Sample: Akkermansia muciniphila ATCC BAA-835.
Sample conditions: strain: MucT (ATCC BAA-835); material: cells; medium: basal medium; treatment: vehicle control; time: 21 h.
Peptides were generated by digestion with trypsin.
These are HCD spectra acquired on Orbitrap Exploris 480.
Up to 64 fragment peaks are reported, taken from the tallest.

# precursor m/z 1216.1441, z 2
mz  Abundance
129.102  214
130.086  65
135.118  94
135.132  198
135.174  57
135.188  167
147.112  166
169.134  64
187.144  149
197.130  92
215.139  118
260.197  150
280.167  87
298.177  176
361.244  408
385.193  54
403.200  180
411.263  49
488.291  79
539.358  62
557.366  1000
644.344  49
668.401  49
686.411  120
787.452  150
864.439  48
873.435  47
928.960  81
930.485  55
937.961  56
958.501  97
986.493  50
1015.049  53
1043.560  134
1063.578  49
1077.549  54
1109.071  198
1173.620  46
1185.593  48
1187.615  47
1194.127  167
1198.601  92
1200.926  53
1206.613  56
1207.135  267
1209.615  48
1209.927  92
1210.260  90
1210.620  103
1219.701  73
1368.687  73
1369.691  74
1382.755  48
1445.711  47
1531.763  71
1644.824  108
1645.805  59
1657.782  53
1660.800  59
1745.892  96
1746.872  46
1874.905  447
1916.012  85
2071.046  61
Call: TLMGIGAQNYYRYLTEPVTLK
Probability: 99%
Mods: none
Mass error: +4.9 ppm
Share of listed intensity explained: 75%
Cleavages seen: 16 of 20
Taxon: Akkermansia muciniphila
Observed mass: 2430.274 Da
Order not shown by the fragments: T1-L2, G6-A7, Q8-Y10
Fragment matches:
- y1-H2O, 129.102
- y1-NH3, 130.086
- y1, 147.112
- a2, 187.144
- b2-H2O, 197.130
- b2, 215.139
- y2, 260.197
- int. PVT-H2O, 280.167
- int. PVT, 298.177
- y3, 361.244
- b4-H2O, 385.193
- b4, 403.200
- int. PVTL, 411.263
- y5-H2O, 539.358
- y5, 557.366
- b7, 644.344
- y6-H2O, 668.401
- y6, 686.411
- y7, 787.452
- b15-H2O²⁺, 864.439
- b15²⁺, 873.435
- b16-H2O²⁺, 928.960
- b16²⁺, 937.961
- y16²⁺, 958.501
- b17²⁺, 986.493
- y17²⁺, 1015.049
- y18²⁺, 1043.560
- b19-H2O²⁺, 1077.549
- y19²⁺, 1109.071
- p-H2O²⁺, 1207.135
- y10, 1219.701
- b12, 1368.687
- b12 iso1, 1369.691
- y11, 1382.755
- b13, 1531.763
- b14, 1644.824
- b15, 1745.892
- b16, 1874.905
- y16, 1916.012
- b18, 2071.046